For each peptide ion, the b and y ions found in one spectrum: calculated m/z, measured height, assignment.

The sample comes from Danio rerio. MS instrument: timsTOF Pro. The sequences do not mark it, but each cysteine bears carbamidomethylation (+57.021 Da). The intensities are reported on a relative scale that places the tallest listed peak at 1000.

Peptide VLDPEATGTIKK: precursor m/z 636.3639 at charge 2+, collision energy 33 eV
[1172.652, 57] "y11"; [1125.615, 28] "b11"
[1059.568, 441] "y10"; [997.520, 7] "b10"
[944.541, 1000] "y9"; [884.436, 16] "b9"
[847.488, 270] "y8"; [783.388, 33] "b8"
[726.367, 29] "b7"; [718.446, 363] "y7"
[647.409, 272] "y6"; [625.319, 101] "b6"
[554.282, 43] "b5"; [546.361, 204] "y5"
[489.340, 53] "y4"; [425.239, 29] "b4"
[388.292, 57] "y3"; [328.187, 17] "b3"
[275.208, 32] "y2"; [213.160, 47] "b2"

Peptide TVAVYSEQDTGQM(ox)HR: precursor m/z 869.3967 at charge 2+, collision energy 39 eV
[1367.564, 360] "y11"; [1204.501, 110] "y10"
[1117.469, 190] "y9"; [1094.500, 90] "b10"
[993.452, 210] "b9"; [988.427, 190] "y8"
[860.368, 1000] "y7"; [750.367, 90] "b7"
[745.341, 330] "y6"; [644.293, 450] "y5"
[621.324, 300] "b6"; [587.272, 450] "y4"
[534.292, 530] "b5"; [459.213, 110] "y3"
[371.229, 740] "b4"; [312.178, 100] "y2"
[272.160, 430] "b3"

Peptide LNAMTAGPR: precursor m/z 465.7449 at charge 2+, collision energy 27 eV
[817.398, 691] "y8"; [703.356, 1000] "y7"
[659.318, 474] "b7"; [632.318, 474] "y6"
[531.260, 217] "b5"; [501.278, 342] "y5"
[400.230, 237] "y4"; [329.193, 303] "y3"
[299.171, 164] "b3"; [272.172, 59] "y2"
[228.134, 658] "b2"

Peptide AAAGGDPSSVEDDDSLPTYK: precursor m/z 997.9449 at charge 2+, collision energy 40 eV
[1552.701, 202] "y14"; [1487.613, 281] "b16"
[1368.617, 124] "y12"; [1281.584, 708] "y11"
[1182.516, 225] "y10"; [1172.470, 101] "b13"
[1053.474, 214] "y9"; [942.416, 247] "b11"
[823.420, 730] "y7"; [813.374, 101] "b10"
[714.305, 101] "b9"; [708.393, 551] "y6"
[627.273, 259] "b8"; [621.361, 236] "y5"
[540.241, 416] "b7"; [508.277, 652] "y4"
[443.188, 1000] "b6"; [411.224, 101] "y3"
[310.176, 281] "y2"; [271.140, 281] "b4"
[214.119, 506] "b3"

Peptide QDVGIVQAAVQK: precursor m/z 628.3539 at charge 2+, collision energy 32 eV
[1127.642, 58] "y11"; [1012.615, 372] "y10"
[913.547, 244] "y9"; [882.468, 192] "b9"
[856.525, 76] "y8"; [811.431, 186] "b8"
[743.441, 1000] "y7"; [740.394, 157] "b7"
[644.373, 680] "y6"; [612.335, 151] "b6"
[516.314, 512] "y5"; [513.267, 215] "b5"
[445.277, 279] "y4"; [400.183, 401] "b4"
[374.240, 465] "y3"; [343.161, 285] "b3"
[275.171, 198] "y2"; [244.093, 506] "b2"

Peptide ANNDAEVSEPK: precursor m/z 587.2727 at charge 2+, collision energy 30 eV
[1102.501, 139] "y10"; [988.458, 394] "y9"
[930.380, 57] "b9"; [874.415, 611] "y8"
[801.337, 82] "b8"; [759.388, 979] "y7"
[714.305, 164] "b7"; [688.351, 394] "y6"
[615.237, 168] "b6"; [559.309, 1000] "y5"
[486.194, 188] "b5"; [460.240, 733] "y4"
[415.157, 94] "b4"; [373.208, 250] "y3"
[300.130, 90] "b3"; [244.166, 586] "y2"

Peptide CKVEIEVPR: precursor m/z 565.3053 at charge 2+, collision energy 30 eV
[969.573, 36] "y8"; [858.439, 43] "b7"
[841.478, 419] "y7"; [759.371, 95] "b6"
[742.409, 1000] "y6"; [630.328, 103] "b5"
[613.367, 407] "y5"; [517.244, 166] "b4"
[500.283, 613] "y4"; [388.201, 395] "b3"
[371.240, 281] "y3"; [289.133, 170] "b2"
[272.172, 209] "y2"